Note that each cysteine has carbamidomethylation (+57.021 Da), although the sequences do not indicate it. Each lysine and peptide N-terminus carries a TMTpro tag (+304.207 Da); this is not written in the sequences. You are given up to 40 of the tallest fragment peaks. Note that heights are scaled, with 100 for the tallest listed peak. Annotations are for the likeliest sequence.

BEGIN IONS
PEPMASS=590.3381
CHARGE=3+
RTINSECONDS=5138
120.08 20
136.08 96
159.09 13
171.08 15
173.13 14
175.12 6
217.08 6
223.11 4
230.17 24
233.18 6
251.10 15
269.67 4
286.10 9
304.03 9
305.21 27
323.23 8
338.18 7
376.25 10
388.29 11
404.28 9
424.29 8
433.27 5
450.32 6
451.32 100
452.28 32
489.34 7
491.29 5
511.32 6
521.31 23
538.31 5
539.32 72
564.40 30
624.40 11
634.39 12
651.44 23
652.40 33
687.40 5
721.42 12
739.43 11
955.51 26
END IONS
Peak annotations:
y1 +K	451.32
y2 +L	564.40
y3 +S	651.44
b1 +F	452.28
b2 +S	539.32
b3 +I	652.40
b4 +S	739.43
b6 +TD	955.51
b2-18	521.31
b3-18	634.39
b4-18	721.42
a1	424.29
a2	511.32
a3	624.40
int. TD	217.08
int. YS-28	223.11
int. YS	251.10
immonium F	120.08
immonium Y	136.08
whole tag	305.21
Peptide matches: {"FSISTDYSLK": 0.99}
Molecular formula: C69[13C]14H131N13[15N]4O24
Calculated mass: 1767.9904 Da
Precursor mass error: +1.2 ppm
Share of listed intensity explained: 76%
Backbone bonds with an ion: 8 of 9
Protein's organism: Rattus norvegicus
Measured neutral mass: 1767.992 Da

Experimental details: Species: Rattus norvegicus. Experimental condition: strain: Wistar (RjHan:WI), male; material: liver; fraction: 1. Digestion protease: trypsin. Instrument = Q Exactive HF; fragmentation = HCD.